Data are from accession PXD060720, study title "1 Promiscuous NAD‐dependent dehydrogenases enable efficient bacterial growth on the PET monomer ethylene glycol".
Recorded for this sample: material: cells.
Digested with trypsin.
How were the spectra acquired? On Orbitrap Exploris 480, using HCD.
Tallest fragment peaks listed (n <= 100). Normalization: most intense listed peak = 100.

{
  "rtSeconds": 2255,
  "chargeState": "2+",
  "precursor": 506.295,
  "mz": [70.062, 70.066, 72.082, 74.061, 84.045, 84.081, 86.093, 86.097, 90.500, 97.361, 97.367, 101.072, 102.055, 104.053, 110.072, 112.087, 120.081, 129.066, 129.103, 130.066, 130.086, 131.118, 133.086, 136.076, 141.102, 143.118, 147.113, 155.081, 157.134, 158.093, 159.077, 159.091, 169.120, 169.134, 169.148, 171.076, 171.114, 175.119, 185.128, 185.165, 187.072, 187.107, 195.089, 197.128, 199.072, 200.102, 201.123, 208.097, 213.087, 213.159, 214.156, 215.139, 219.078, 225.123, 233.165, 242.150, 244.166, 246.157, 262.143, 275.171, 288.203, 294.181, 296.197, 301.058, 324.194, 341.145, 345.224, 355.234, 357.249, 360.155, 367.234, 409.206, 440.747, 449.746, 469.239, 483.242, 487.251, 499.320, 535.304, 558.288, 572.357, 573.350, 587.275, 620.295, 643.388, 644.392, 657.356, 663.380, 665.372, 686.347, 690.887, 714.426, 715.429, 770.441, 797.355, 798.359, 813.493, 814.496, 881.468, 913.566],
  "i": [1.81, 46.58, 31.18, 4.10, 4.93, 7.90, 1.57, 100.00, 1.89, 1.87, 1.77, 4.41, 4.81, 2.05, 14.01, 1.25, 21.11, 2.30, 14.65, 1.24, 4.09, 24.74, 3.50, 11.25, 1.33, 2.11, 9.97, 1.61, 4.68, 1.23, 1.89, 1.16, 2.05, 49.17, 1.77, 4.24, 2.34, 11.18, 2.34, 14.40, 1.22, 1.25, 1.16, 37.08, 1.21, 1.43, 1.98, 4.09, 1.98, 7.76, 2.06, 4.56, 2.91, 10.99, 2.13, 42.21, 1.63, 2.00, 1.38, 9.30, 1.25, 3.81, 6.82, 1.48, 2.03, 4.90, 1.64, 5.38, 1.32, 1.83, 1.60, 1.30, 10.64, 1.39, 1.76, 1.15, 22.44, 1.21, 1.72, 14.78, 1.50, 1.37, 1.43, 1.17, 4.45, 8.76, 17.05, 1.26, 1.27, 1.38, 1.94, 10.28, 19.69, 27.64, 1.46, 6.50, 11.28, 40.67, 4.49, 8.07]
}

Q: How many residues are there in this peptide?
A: A total of 10 residues.

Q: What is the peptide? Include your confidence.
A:
- LQLVAPDGAK	confident

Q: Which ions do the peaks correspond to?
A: imm. L/I = 86.10, imm. P = 70.07, b2 = 242.15, imm. V = 72.08, y8 = 770.44, y5 = 487.25, y7 = 657.36, y6 = 558.29, y1-H2O = 129.10, int(LV-CO) = 185.17, b2-NH3 = 225.12, y9-H2O^2+ = 440.75, y1 = 147.11, y3 = 275.17, imm. K-NH3 = 84.08, int(LV) = 213.16, b3 = 355.23, imm. Q-NH3 = 84.05, int(APDG) = 341.15, y9-NH3 = 881.47, imm. Q = 101.07, y1-NH3 = 130.09, int(VA) = 171.11, int(GA) = 129.07, int(VA-CO) = 143.12, a2 = 214.16, int(PD) = 213.09, y2-NH3 = 201.12, y5-H2O = 469.24

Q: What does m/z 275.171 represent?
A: The annotation at m/z 275.171 is y3, which stands for the last 3 residues (GAK), charge 1+.

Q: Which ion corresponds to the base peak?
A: The peak at m/z 86.097 is the ion imm. L/I, which here means the immonium ion of leucine or isoleucine.

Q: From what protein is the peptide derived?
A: Lipoprotein releasing system, transmembrane protein, LolC/E family (Pden_1840, A1B343), residues 184 to 193.

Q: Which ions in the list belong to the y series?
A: y1, y3, y5, y6, y7 and y8.